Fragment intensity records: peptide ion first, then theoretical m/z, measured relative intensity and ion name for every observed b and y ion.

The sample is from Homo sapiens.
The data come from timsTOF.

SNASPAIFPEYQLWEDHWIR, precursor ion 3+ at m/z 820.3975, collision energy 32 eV
202.08 : 45% <b2>
273.12 : 100% <b3>
360.15 : 20% <b4>
363.69 : 96% <y5++>
528.24 : 73% <b6>
611.34 : 54% <y4>
641.33 : 25% <b7>
836.40 : 49% <y12++>
855.41 : 43% <y6>
909.93 : 65% <y13++>
966.48 : 55% <y14++>
1050.52 : 84% <y16++>
1094.04 : 71% <y17++>
1129.56 : 94% <y18++>

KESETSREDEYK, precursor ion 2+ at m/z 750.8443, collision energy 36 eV
683.29 : 24% <y5>
1027.47 : 63% <y8>
1062.47 : 54% <b9>
1191.51 : 80% <b10>
1243.54 : 78% <y10>
1354.58 : 100% <b11>

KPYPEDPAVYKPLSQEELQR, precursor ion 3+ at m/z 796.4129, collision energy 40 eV
389.22 : 48% <b3>
416.26 : 100% <y3>
449.72 : 44% <b8++>
486.27 : 16% <b4>
550.29 : 51% <y9++>
580.78 : 33% <b10++>
615.31 : 5% <b5>
693.36 : 52% <b12++>
730.34 : 28% <b6>
802.41 : 40% <y6>
829.45 : 51% <y14++>
886.96 : 54% <y15++>
889.44 : 53% <y7>
898.43 : 6% <b8>
997.50 : 42% <b9>
1000.01 : 41% <y17++>
1002.52 : 27% <y8>
1081.54 : 37% <y18++>
1099.57 : 13% <y9>
1130.07 : 18% <y19++>
1160.56 : 43% <b10>
1288.66 : 32% <b11>
1390.73 : 14% <y11>
1657.89 : 25% <y14>

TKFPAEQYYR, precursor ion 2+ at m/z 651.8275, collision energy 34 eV
230.15 : 45% <b2>
338.18 : 25% <y2>
377.22 : 62% <b3>
545.31 : 16% <b5>
629.30 : 25% <y4>
758.35 : 34% <y5>
829.38 : 41% <y6>
926.44 : 100% <y7>
1073.51 : 23% <y8>
1128.54 : 44% <b9>

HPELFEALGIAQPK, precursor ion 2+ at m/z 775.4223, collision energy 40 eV
244.17 : 57% <y2>
364.16 : 83% <b3>
443.26 : 67% <y4>
556.35 : 69% <y5>
613.37 : 50% <y6>
726.45 : 48% <y7>
753.36 : 32% <b6>
797.49 : 38% <y8>
824.39 : 100% <b7>
937.48 : 22% <b8>
994.50 : 72% <b9>
1073.60 : 32% <y10>
1107.58 : 36% <b10>
1178.62 : 8% <b11>
1186.68 : 48% <y11>
1306.68 : 48% <b12>
1315.73 : 46% <y12>
1412.78 : 33% <y13>

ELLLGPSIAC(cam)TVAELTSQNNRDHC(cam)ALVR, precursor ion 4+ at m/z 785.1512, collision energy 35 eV
356.22 : 45% <b3>
526.32 : 53% <b5>
735.35 : 44% <y12++>
755.40 : 61% <y6>
785.88 : 100% <y13++>
842.42 : 67% <y14++>
894.53 : 9% <b9>
942.46 : 44% <y16++>
1214.59 : 64% <y21++>

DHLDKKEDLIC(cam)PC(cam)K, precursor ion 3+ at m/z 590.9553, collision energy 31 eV
253.09 : 58% <b2>
404.20 : 45% <y3>
433.72 : 79% <b7++>
481.20 : 82% <b4>
491.24 : 55% <b8++>
547.78 : 52% <b9++>
564.23 : 57% <y4>
677.31 : 81% <y5>
684.33 : 68% <b11++>
703.34 : 100% <y11++>
732.86 : 23% <b12++>
737.39 : 54% <b6>
759.89 : 64% <y12++>
790.40 : 31% <y6>
905.42 : 8% <y7>

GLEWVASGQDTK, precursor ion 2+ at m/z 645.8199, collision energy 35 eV
248.16 : 84% <y2>
363.19 : 87% <y3>
486.23 : 80% <b4>
635.30 : 86% <y6>
706.34 : 100% <y7>
805.41 : 82% <y8>
991.48 : 52% <y9>

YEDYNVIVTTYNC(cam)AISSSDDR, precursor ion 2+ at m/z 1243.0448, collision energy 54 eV
408.14 : 68% <b3>
492.20 : 79% <y4>
571.20 : 100% <b4>
666.27 : 7% <y6>
685.25 : 37% <b5>
779.35 : 90% <y7>
784.31 : 82% <b6>
850.39 : 39% <y8>
897.40 : 72% <b7>
996.47 : 35% <b8>
1010.42 : 47% <y9>
1124.46 : 72% <y10>
1287.53 : 52% <y11>
1388.57 : 30% <y12>
1489.62 : 28% <y13>
1588.69 : 70% <y14>

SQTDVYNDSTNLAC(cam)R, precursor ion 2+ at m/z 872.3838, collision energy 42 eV
317.15 : 100% <b3>
335.15 : 24% <y2>
406.19 : 81% <y3>
432.17 : 32% <b4>
519.27 : 35% <y4>
531.24 : 43% <b5>
633.31 : 46% <y5>
694.30 : 61% <b6>
734.36 : 37% <y6>
821.39 : 30% <y7>
936.42 : 50% <y8>
1010.41 : 18% <b9>
1050.46 : 47% <y9>
1213.53 : 46% <y10>